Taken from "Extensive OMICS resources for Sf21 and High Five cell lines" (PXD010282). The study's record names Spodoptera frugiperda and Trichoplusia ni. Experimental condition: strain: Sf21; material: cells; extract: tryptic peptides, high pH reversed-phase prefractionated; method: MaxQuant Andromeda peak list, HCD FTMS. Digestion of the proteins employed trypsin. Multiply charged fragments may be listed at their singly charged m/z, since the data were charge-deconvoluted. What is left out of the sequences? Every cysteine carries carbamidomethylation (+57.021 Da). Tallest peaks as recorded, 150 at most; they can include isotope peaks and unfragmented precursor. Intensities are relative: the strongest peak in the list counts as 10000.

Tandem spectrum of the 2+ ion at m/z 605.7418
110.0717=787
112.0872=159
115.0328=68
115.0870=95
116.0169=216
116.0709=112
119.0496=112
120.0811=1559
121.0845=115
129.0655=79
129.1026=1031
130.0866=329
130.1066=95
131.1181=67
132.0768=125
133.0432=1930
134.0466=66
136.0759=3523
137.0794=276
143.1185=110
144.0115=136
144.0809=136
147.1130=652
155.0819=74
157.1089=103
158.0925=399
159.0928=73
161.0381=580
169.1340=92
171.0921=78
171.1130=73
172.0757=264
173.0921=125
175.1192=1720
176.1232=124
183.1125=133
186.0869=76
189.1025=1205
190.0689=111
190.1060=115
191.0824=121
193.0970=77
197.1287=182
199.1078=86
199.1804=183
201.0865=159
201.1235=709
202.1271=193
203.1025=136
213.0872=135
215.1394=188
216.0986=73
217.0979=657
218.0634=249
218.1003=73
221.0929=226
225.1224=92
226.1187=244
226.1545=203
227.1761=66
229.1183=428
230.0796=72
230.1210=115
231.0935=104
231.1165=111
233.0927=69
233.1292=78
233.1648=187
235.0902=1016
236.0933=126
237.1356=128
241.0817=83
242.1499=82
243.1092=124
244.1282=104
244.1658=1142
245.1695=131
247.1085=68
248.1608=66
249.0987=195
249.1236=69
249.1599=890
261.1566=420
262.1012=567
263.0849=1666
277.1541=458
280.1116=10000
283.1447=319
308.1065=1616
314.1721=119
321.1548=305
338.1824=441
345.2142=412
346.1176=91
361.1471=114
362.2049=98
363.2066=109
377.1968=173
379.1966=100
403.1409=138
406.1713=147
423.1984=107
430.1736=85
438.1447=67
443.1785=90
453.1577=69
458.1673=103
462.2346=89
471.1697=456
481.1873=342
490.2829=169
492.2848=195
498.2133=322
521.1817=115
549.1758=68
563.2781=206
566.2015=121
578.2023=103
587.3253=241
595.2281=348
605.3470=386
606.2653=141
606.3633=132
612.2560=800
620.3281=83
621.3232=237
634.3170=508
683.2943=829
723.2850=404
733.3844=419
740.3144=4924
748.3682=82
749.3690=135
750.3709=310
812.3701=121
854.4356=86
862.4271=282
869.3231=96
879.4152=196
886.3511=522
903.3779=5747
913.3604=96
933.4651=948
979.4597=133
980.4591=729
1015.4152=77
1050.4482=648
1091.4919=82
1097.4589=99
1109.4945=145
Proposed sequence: CFYGANCYR
Est. probability: 99%
Mods: only the fixed ones; Calculated mass: 1209.4695 Da; Measured neutral mass: 1209.469 Da
Marked peaks: immonium R-NH3 112.0872, immonium F 120.0811, immonium F isotope 121.0845, internal GA 129.0655, a(1)+ 133.0432, a(1)+ isotope 134.0466, immonium Y 136.0759, immonium Y isotope 137.0794, y(1)-H2O+ 157.1089, y(1)-NH3+ 158.0925, y(1)+ 175.1192, y(1)+ isotope 176.1232, internal AN 186.0869, internal YG-CO 193.0970, internal YG 221.0929, internal GAN 243.1092, a(2)+ 280.1116, b(2)+ 308.1065, y(2)-NH3+ 321.1548, y(2)+ 338.1824, internal ANC 346.1176, internal GANC 403.1409, internal YGAN 406.1713, internal NCY 438.1447, a(3)+ 443.1785, b(3)-H2O+ 453.1577, b(3)+ 471.1697, y(3)-NH3+ 481.1873, y(3)+ 498.2133, y(4)-NH3+ 595.2281, y(4)+ 612.2560, y(5)+ 683.2943, y(6)-NH3+ 723.2850, y(6)+ 740.3144, y(7)-NH3+ 886.3511, y(7)+ 903.3779, y(8)+ 1050.4482